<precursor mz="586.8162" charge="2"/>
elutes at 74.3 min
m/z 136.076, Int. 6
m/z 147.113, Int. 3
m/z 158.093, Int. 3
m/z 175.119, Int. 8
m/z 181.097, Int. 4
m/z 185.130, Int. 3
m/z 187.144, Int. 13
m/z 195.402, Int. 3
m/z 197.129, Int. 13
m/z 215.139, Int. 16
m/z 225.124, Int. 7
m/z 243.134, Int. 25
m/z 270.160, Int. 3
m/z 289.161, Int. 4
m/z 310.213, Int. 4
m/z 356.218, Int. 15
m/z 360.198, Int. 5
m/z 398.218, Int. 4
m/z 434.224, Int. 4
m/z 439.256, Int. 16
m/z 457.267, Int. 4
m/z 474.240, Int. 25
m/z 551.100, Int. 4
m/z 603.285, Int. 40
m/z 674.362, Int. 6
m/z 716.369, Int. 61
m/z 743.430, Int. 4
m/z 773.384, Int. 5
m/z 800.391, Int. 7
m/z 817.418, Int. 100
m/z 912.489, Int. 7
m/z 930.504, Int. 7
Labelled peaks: 158.093 y1-NH3, 175.119 y1, 215.139 a2, 225.124 b2-H2O, 243.134 b2, 289.161 y2, 356.218 b3, 360.198 y3, 439.256 b4-H2O, 457.267 b4, 474.240 y4, 603.285 y5, 716.369 y6, 800.391 y7-NH3, 817.418 y7, 912.489 y8-H2O, 930.504 y8
Sequence: (fo)-TLLTIENANR [85%]
Formula: C49H85N15O18; Mass error: -1.6 ppm; Bond coverage: 8 of 9; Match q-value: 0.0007; Protein match: Titin (Ttn, A2ASS6); Species: Mus musculus; Precursor neutral mass: 1171.618 Da; Order not shown by the fragments: T1-L2

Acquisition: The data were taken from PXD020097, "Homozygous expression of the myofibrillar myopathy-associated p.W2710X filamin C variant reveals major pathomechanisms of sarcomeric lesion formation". organism=Mus musculus. Recorded for this sample: material: soleus muscle fiber sarcoplasm, laser-microdissected; extract: tryptic digest. Digestion of the proteins employed trypsin. MS/MS acquired on Q Exactive.